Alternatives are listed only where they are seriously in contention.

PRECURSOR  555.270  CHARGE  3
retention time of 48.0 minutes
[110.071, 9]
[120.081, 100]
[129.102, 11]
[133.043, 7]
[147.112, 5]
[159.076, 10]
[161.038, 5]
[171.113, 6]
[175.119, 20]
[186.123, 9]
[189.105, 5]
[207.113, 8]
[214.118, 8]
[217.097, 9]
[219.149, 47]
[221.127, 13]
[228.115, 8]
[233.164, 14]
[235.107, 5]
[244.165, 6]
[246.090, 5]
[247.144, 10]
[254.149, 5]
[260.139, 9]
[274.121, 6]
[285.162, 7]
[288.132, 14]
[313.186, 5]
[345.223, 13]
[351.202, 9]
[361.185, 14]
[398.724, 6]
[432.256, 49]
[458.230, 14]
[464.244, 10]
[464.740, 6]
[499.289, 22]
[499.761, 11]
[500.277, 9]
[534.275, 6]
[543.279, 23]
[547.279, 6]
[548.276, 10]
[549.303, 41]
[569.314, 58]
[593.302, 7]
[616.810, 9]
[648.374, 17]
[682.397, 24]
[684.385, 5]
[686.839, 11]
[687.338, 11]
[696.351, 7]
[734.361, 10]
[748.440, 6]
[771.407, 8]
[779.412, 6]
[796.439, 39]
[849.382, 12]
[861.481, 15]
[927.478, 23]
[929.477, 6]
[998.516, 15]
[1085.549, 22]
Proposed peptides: {"C[Carbamidomethyl]IGTFSAMNLHSGLR": 0.99}
Mods: carbamidomethylation on C1; Elemental formula: C70H114N22O21S2; Monoisotopic mass: 1662.7970 Da; Matched intensity: 57%; Precursor neutral mass: 1662.788 Da
Annotated peaks: immonium F at 120.081 | y5 at 569.314 | y4 at 432.256 | y7 at 796.439 | y6 at 682.397 | y8 at 927.478 | y10(2+) at 543.279 | y10 at 1085.549 | y1 at 175.119 | y9 at 998.516 | y3 at 345.223 | y13-NH3(2+) at 687.338 | y13-H2O(2+) at 686.839 | y9(2+) at 499.761 | y8(2+) at 464.244 | int. GT at 159.076 | y11(2+) at 616.810 | immonium H at 110.071 | int. FS-H2O at 217.097 | int. FS-CO at 207.113 | a1 at 133.043 | y5(2+) at 285.162 | y10-H2O(2+) at 534.275 | int. IG at 171.113 | y7(2+) at 398.724 | y7-NH3 at 779.412 | b2 at 274.121 | int. FS at 235.107 | int. MN at 246.090

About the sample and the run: Organism of origin: Homo sapiens. Spectra were acquired by HCD fragmentation.